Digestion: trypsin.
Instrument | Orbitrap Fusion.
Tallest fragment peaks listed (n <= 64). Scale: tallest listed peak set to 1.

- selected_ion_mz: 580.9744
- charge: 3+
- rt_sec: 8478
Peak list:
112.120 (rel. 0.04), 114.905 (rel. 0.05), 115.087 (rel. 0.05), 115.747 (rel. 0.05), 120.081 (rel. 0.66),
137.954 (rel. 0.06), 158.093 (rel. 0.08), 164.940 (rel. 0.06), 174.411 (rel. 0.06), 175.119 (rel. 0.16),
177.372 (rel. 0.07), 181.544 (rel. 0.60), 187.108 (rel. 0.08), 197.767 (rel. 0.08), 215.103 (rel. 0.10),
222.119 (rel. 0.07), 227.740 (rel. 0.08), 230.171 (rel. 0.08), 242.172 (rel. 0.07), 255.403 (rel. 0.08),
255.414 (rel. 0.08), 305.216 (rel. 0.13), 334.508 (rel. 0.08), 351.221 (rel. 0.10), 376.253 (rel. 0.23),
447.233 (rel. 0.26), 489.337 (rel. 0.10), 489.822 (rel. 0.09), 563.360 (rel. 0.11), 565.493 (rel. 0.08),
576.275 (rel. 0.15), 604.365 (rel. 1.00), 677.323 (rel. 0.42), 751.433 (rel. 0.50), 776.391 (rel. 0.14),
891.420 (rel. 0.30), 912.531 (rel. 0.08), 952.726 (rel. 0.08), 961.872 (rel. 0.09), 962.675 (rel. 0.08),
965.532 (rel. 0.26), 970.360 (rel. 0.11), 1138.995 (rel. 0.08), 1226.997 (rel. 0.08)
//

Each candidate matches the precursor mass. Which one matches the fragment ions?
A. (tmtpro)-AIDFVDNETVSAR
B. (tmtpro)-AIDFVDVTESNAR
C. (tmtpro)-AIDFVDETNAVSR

Chosen: B ((tmtpro)-AIDFVDVTESNAR). Ion matches (b and y): 8 for A, 11 for B and 8 for C.

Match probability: 99%
Interpreted peaks:
* 175.119 = y1
* 447.233 = y4
* 576.275 = y5
* 677.323 = y6
* 776.391 = y7
* 891.420 = y8
* 376.253 = b1
* 489.337 = b2
* 604.365 = b3
* 751.433 = b4
* 965.532 = b6
* 158.093 = y1-NH3
* 187.108 = internal VD-CO
* 215.103 = internal VD
* 120.081 = imm(F)
* 305.216 = cleaved tag